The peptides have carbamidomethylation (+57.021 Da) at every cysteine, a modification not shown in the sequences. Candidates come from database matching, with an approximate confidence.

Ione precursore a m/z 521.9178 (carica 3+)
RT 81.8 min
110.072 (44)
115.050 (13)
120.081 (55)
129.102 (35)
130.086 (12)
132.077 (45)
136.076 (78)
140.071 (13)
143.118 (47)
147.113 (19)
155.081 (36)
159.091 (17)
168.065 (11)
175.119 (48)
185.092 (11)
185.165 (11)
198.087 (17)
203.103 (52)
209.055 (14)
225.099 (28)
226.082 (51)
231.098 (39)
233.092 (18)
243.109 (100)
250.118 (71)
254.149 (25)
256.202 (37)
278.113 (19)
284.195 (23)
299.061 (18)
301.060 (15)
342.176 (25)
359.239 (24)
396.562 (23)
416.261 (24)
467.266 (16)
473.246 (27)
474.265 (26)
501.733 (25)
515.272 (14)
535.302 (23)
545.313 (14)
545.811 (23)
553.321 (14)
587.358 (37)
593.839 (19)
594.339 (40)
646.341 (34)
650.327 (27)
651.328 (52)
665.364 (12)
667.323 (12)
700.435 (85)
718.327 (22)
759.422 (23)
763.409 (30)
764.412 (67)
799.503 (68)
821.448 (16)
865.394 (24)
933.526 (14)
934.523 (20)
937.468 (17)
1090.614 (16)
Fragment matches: 175.12 y1 +R | 473.25 y5 | 718.33 y7 +MN | 865.39 y8 +F | 501.73 y9^2 +H | 667.32 y12^2 +IFA | 231.10 b2 +TE | 203.10 a2 | 110.07 Imm-H | 120.08 Imm-F
Call: TEIFAHFMNPSGGR
Conf.: 0.90
Modified residues: none
Formula: C69H102N20O20S
Calculated mass: 1562.7300 Da
Precursor mass error: +1.0 ppm
Explained intensity: 18%
Bond coverage: 6 of 13
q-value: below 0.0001
Protein match: Uncharacterized protein (NEMVEDRAFT_v1g226879, A7S667)
Protein positions: 65-78

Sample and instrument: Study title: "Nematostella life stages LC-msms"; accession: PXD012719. Organism of origin: Nematostella vectensis. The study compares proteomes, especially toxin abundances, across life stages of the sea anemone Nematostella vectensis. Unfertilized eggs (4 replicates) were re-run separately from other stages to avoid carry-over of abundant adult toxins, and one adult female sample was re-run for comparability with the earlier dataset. The sample was digested using trypsin. Note that the data were acquired on Q Exactive with HCD fragmentation.